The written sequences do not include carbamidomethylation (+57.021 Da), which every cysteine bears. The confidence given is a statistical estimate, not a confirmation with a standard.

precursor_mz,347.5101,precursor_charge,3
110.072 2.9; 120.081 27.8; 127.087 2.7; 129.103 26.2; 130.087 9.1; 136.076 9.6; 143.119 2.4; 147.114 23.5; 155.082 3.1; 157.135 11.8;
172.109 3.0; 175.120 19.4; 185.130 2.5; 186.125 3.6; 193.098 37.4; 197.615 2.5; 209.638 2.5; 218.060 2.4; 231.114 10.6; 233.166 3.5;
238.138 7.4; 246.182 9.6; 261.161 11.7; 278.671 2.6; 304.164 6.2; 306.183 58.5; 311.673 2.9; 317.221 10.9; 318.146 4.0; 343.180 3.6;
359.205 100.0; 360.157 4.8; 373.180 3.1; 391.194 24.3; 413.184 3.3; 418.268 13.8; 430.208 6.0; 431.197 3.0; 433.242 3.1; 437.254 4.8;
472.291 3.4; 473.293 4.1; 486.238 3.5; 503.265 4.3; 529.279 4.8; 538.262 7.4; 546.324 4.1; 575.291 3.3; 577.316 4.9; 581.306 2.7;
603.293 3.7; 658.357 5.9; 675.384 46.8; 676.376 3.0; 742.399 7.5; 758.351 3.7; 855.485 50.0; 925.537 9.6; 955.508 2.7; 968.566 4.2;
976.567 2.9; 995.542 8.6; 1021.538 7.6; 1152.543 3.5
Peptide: GKPGYFSER
ID confidence: 0.99
Modified residues: none
Theoretical neutral mass: 1039.5087 Da
Mass error: -0.2 ppm
Bonds covered: 6 of 8
Species: Homo sapiens
Measured neutral mass: 1039.508 Da
Residues whose order the peaks leave open: G1-K2, G4-Y5
Annotated peaks:
120.081	Imm-F
391.194	y3
175.120	y1
136.076	Imm-Y
538.262	y4
304.164	y2
503.265	b5
758.351	y6
186.125	b2
486.238	b5-NH3

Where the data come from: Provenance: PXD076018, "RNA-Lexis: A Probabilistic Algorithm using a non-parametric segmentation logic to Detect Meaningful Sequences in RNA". Sample: Homo sapiens. Enzymatic digestion was performed using trypsin. Note that the instrument was Orbitrap Exploris 480. Processing: isotope clusters collapsed and converted to charge 1; other peaks left as measured.